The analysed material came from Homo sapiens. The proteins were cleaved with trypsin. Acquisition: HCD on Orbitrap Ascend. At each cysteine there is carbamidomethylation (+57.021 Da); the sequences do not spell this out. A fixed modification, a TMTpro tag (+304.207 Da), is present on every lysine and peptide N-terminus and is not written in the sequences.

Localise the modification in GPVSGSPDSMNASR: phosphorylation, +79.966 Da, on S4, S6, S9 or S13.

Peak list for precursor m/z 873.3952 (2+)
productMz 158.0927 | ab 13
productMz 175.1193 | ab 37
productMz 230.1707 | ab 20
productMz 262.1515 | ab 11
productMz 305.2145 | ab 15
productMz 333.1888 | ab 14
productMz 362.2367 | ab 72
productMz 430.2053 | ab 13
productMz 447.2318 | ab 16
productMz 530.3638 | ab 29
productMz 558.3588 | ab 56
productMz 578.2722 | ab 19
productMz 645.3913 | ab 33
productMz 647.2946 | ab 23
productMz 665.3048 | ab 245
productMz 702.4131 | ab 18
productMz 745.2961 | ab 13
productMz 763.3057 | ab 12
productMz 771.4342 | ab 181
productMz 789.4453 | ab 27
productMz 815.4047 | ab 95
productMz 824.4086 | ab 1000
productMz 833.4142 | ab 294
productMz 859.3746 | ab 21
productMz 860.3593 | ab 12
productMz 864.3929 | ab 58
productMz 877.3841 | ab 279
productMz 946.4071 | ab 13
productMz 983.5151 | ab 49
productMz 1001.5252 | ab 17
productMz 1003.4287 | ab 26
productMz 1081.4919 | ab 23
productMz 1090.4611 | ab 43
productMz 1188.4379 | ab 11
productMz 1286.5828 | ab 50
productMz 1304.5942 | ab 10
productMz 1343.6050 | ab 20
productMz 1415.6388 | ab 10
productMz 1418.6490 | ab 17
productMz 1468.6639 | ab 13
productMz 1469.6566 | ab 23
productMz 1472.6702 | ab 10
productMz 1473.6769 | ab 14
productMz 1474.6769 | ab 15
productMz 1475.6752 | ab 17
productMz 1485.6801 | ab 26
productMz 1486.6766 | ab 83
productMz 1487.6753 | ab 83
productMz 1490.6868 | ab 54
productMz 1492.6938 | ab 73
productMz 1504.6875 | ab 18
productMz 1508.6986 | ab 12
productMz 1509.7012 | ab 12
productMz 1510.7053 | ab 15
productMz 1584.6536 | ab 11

Localization to S6 is in line with b4 at 645.3913 and b5 at 702.4131; localization to S4 is not. The site that agrees with y6 at 665.3048, y8 at 877.3841 and b8 at 1081.4919 is S6 and not S9. The signal assigned to y6 at 665.3048, y8 at 877.3841 and b8 at 1081.4919 is compatible with S6 and not with S13. GPVSGS(ph)PDSMNASR, with S6 as the site.

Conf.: near certain
Fragment assignments:
y1-NH3 158.0927
y1 175.1193
y2 262.1515
whole tag 305.2145
y3 333.1888
b1 362.2367
y4-NH3 430.2053
y4 447.2318
a3 530.3638
b3 558.3588
y5 578.2722
b4 645.3913
y6-H2O 647.2946
y6 665.3048
b5 702.4131
y7-NH3 763.3057
b6-H3PO4 771.4342
precursor-H3PO4 2+ 824.4086
y8-H2O 859.3746
y8-NH3 860.3593
precursor-H2O 2+ 864.3929
y8 877.3841
y9-H3PO4 946.4071
b8-H3PO4 983.5151
y10-H3PO4 1003.4287
b8 1081.4919
y11-H3PO4 1090.4611
y11 1188.4379
y13-H3PO4 1286.5828